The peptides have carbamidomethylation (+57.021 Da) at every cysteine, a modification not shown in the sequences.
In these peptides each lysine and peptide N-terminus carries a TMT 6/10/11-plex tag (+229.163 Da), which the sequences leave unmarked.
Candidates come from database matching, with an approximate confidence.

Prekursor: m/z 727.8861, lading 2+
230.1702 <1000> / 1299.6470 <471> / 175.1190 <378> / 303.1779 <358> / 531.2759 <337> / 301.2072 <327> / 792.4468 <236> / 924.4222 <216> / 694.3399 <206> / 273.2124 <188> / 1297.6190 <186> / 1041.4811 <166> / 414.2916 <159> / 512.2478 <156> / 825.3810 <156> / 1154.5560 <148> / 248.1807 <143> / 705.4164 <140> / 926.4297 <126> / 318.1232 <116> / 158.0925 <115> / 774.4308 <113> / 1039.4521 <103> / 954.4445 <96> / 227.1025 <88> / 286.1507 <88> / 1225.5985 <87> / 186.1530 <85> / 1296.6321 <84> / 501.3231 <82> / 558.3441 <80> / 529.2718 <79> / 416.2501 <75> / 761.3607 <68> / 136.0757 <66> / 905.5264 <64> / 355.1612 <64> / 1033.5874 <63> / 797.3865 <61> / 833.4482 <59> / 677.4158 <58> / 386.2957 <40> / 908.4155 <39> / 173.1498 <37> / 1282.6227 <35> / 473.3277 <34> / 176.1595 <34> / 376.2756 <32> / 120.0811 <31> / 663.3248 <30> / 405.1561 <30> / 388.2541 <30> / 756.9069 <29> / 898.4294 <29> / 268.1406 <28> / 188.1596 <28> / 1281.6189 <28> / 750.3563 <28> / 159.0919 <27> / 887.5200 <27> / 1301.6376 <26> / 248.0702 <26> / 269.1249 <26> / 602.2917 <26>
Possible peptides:
- ALSGFSLQSCR (99%)
Formula: C59[13C]4H104N17[15N]O19S
Monoisotopic mass: 1453.7550 Da
Explained intensity: 49%
Bonds covered: 9 of 10
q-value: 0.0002
Order not fixed by the main ion series: S9-C10
Annotated peaks: y1 175.12; y5 663.32; y6 750.36; y8 954.44; y9 1041.48; y10 1154.56; b1 301.21; b2 414.29; b3 501.32; b4 558.34; b5 705.42; b6 792.45; b7 905.53; b8 1033.59; y1-NH3 158.09; y2-NH3 318.12; y3-NH3 405.16; b6-H2O 774.43; b7-H2O 887.52; a1 273.21; a2 386.30; a3 473.33; a5 677.42; imm(F) 120.08; whole tag 230.17

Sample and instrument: The sample is from Homo sapiens. Experimental condition: material: lung tissue; clinical group: never-smoker lung adenocarcinoma without EGFR or ALK alteration; extract: tryptic peptides, high-pH reversed-phase fraction, global proteome; fraction: 16. For digestion, trypsin was used. MS2 spectra: HCD, acquired on Q Exactive.